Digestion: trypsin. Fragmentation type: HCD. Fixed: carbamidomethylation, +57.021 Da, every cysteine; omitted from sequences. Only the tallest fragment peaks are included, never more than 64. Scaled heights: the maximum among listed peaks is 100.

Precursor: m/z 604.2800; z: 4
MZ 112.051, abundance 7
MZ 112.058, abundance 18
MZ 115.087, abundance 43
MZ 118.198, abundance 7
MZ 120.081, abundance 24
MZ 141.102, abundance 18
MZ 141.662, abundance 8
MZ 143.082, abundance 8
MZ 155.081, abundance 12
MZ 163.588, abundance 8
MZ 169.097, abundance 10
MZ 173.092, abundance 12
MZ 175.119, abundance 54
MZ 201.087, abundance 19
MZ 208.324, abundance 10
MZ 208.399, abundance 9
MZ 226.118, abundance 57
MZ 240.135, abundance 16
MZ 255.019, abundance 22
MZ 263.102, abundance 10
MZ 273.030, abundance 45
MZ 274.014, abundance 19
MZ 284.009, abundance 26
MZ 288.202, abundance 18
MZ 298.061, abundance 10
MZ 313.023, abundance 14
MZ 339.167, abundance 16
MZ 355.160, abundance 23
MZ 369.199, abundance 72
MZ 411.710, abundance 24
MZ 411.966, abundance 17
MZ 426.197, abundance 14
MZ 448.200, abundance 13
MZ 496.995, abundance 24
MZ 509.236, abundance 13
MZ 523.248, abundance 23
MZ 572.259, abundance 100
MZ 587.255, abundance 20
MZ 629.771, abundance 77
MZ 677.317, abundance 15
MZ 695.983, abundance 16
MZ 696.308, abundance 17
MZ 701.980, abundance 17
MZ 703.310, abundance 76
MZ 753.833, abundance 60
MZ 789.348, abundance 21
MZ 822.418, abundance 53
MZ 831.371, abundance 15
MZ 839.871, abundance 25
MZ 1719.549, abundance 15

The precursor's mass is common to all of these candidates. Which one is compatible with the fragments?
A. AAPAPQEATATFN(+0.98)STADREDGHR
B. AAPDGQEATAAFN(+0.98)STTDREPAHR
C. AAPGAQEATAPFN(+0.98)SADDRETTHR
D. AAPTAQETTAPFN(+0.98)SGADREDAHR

Candidate A. The b and y ion matches total 11 for A, 4 for B, 3 for C and 3 for D.

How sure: almost certain
Assignments: 572.259: y10++, 629.771: y11++, 703.310: y12++, 369.199: y3, 753.833: y13++, 226.118: int(PQ), 175.119: y1, 115.087: a2, 839.871: y15++, 120.081: F immonium, 355.160: int(PQE), 523.248: int(PAPQE), 789.348: y14++, 201.087: int(EA), 141.102: int(AP-CO), 701.980: y19+++, 240.135: b3, 831.371: y15-NH3++, 426.197: int(APQE), 173.092: int(AT), 155.081: int(AT-H2O), 263.102: int(FN(+0.98)), 169.097: int(AP), 143.082: b2